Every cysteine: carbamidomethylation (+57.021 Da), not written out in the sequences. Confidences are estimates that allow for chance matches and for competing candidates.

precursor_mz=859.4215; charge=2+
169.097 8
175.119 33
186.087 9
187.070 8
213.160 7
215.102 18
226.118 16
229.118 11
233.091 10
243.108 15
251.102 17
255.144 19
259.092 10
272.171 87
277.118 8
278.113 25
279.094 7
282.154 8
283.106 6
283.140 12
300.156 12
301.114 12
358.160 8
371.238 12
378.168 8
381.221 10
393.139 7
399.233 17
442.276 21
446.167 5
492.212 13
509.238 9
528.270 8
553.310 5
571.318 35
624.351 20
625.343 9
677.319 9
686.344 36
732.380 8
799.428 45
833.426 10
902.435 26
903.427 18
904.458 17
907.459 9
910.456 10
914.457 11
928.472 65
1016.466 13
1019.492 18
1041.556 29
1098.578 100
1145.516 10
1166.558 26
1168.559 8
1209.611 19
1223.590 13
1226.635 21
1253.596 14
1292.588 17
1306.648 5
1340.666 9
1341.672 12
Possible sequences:
* VDYNQGLEIDEAVPR (confidence 99%)
Elemental formula: C74H116N20O27 | Theoretical neutral mass: 1716.8319 Da | Matched intensity: 61% | Bond coverage: 13 of 14 | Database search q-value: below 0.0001 | Source protein: Muconate cycloisomerase I (catB, Q5LM96) | Location: 196-210 | Organism: Ruegeria pomeroyi | Precursor neutral mass: 1716.828 Da | Order taken from the database: V1-D2
Fragment annotation:
- y1, 175.119
- QG internal, 186.087
- b2, 215.102
- ID internal, 229.118
- NQ internal, 243.108
- DY-CO internal, 251.102
- y2-NH3, 255.144
- y2, 272.171
- YN internal, 278.113
- DY internal, 279.094
- GLE internal, 300.156
- EID internal, 358.160
- y3, 371.238
- b3, 378.168
- DYN internal, 393.139
- y4, 442.276
- b4, 492.212
- y5-H2O, 553.310
- y5, 571.318
- y6, 686.344
- y7, 799.428
- y8-H2O, 910.456
- y8, 928.472
- y9, 1041.556
- y10, 1098.578
- y11-NH3, 1209.611
- y11, 1226.635
Probably co-isolated: GNKVEEGTVEEIFENPQHEYTK, charge 3, m/z 859.74; its peaks: b4 399.233, y7 902.435, b9 914.457, y9 1145.516, y10 1292.588

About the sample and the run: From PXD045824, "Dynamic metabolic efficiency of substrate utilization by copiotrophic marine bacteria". The study's record names Alteromonas macleodii and Ruegeria pomeroyi DSS-3. Sample details: strain: DSS-3; material: cells; medium: acetate. The enzyme used for digestion was trypsin. The measurements were made on Orbitrap Fusion.